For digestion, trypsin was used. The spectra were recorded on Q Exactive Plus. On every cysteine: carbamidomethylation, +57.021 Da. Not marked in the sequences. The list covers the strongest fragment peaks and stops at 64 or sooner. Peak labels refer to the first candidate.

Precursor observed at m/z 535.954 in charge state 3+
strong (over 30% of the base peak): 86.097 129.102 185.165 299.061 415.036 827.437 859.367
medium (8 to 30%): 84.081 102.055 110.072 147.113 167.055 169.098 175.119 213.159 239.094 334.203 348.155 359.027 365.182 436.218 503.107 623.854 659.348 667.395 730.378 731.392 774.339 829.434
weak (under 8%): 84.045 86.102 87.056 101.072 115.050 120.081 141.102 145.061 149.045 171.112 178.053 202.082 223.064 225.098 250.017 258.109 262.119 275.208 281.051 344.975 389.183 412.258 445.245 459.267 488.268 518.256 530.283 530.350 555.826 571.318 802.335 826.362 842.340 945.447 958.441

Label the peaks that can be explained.
86.097 -> imm(L/I), 129.102 -> y1-H2O, 110.072 -> imm(H), 84.081 -> imm(K-NH3), 667.395 -> y5, 147.113 -> y1, 102.055 -> imm(E), 731.392 -> y13++, 623.854 -> y10++, 334.203 -> y5++, 730.378 -> b14++, 826.362 -> b9, 145.061 -> b2, 530.283 -> p-NH3+++, 202.082 -> b3, 84.045 -> imm(E-H2O), 530.350 -> y4, 87.056 -> imm(N)

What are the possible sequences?
SGGASHSELIHNLRK, probability 0.99

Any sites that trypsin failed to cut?
Yes, 1; the enzyme did not cut after R14.

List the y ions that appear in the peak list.
y1, y4, y5, y10 and y13.

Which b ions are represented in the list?
b2, b3, b9 and b14.